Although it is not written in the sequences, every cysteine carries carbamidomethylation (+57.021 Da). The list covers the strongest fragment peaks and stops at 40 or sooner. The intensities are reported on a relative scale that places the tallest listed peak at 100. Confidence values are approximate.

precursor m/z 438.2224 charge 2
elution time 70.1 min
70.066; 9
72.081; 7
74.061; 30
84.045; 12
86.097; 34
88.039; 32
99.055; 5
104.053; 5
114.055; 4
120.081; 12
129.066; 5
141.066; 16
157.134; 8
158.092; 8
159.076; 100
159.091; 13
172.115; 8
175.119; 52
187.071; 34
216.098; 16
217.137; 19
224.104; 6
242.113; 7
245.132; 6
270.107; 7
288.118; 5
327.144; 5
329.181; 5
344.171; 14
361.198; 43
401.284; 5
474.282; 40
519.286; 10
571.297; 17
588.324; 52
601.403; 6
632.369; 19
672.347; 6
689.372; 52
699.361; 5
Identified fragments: y1 at 175.12, y2 at 361.20, y3 at 474.28, y4 at 588.32, y5 at 689.37, b2 at 187.07, b3 at 288.12, y1-NH3 at 158.09, y2-NH3 at 344.17, y4-NH3 at 571.30, y5-NH3 at 672.35, b3-H2O at 270.11, a1 at 88.04, a2 at 159.08, int TN at 216.10, int TNL at 329.18, imm. T at 74.06, imm. L/I at 86.10, imm. W at 159.09
Shortlist:
  DATNLWR, very strong
Elemental formula: C38H58N12O12
Calculated monoisotopic mass: 874.4297 Da
Cleavages seen: 5 of 6
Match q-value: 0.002
Protein match: Protein disulfide-isomerase (MEDL_18638, A0A8S3RB33)
Taxon: Mytilus edulis
Observed mass: 874.430 Da
Stretches of unproven order: D1-A2

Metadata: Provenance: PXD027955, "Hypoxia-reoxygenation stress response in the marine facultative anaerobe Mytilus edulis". The sample derives from Mytilus edulis. Conditions of this sample: material: digestive gland mitochondria; extract: phosphoprotein enrichment; treatment: normoxic control. Protein digestion was performed with trypsin. Measured on Q Exactive.